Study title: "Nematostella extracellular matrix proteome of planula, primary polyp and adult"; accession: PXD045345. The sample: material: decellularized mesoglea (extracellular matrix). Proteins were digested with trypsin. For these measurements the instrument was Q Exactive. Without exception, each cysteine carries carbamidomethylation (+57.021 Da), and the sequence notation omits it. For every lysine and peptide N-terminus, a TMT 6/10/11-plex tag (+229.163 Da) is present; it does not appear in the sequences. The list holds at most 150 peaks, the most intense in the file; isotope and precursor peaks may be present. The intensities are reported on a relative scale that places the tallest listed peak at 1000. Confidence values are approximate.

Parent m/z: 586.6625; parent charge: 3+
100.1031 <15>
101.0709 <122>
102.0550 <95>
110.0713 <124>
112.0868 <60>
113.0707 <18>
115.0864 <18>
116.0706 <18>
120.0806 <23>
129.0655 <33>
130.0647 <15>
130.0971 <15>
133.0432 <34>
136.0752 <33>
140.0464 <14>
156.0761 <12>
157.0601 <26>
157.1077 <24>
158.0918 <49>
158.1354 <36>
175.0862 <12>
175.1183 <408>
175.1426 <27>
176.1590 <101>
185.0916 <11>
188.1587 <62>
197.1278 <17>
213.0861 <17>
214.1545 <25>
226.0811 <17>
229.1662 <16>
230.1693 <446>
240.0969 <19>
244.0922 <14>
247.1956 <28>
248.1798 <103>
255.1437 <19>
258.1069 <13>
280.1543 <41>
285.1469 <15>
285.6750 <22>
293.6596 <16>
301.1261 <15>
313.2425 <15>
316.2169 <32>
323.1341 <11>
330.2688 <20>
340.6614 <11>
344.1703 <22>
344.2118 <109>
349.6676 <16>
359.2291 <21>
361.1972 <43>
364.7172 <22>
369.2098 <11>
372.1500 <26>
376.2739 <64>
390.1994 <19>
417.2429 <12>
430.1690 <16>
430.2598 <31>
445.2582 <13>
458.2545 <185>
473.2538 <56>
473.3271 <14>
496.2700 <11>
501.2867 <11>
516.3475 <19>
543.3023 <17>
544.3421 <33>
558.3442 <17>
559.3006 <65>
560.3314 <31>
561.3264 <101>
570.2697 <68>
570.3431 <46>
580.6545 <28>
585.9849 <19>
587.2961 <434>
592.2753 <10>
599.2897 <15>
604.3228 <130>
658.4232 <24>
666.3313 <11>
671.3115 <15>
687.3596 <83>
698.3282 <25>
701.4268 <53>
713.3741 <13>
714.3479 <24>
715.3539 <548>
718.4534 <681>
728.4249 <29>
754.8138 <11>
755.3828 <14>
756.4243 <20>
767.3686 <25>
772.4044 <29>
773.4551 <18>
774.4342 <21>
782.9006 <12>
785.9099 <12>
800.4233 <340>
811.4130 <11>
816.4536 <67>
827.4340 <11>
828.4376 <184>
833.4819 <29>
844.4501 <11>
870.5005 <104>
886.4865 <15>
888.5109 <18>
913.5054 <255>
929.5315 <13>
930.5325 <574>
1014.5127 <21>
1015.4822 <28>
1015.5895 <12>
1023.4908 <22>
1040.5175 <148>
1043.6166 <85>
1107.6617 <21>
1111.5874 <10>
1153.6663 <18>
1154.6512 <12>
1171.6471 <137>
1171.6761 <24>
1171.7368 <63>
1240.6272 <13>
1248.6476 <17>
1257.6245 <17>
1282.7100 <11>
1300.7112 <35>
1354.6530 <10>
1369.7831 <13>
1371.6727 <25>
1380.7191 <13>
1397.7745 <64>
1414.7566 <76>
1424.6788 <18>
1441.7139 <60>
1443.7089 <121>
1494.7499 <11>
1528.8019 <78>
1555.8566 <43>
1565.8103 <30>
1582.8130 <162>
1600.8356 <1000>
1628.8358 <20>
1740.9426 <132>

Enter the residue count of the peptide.
10 amino acid residues.

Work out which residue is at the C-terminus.
R, that is, arginine.

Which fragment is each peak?
175.1183 is y1 | 361.1972 is y2 | 718.4534 is y3 | 833.4819 is y4 | 417.2429 is y4^2+ | 930.5325 is y5 | 1043.6166 is y6 | 1171.6761 is y7 | 1300.7112 is y8 | 1414.7566 is y9 | 344.2118 is b1 | 458.2545 is b2 | 715.3539 is b4 | 828.4376 is b5 | 1040.5175 is b7 | 1397.7745 is b8 | 157.1077 is y1-H2O | 158.0918 is y1-NH3 | 344.1703 is y2-NH3 | 701.4268 is y3-NH3 | 816.4536 is y4-NH3 | 913.5054 is y5-NH3 | 1153.6663 is y7-H2O | 1154.6512 is y7-NH3 | 1282.7100 is y8-H2O | 570.2697 is b3-NH3 | 698.3282 is b4-NH3 | 811.4130 is b5-NH3 | 1023.4908 is b7-NH3 | 316.2169 is a1 | 430.2598 is a2 | 559.3006 is a3 | 687.3596 is a4 | 1369.7831 is a8 | 580.6545 is parent-H2O^3+ | 185.0916 is int. PD-CO | 213.0861 is int. PD | 226.0811 is int. NE-H2O | 240.0969 is int. EQ-H2O | 244.0922 is int. NE | 258.1069 is int. EQ | 372.1500 is int. NEQ | 516.3475 is int. KW-CO | 544.3421 is int. KW | 570.3431 is int. PDK | 756.4243 is int. PDKW | 101.0709 is immonium Q | 102.0550 is immonium E | 112.0868 is immonium R-NH3 | 230.1693 is intact tag

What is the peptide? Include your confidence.
NNEQIPDKWR (high, 99%)

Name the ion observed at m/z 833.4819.
That peak, m/z 833.4819, is y4: the last 4 residues (DKWR), charge 1+.

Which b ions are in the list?
b1, b2, b4, b5, b7 and b8.

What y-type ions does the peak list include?
y1, y2, y3, y4, y5, y6, y7, y8 and y9.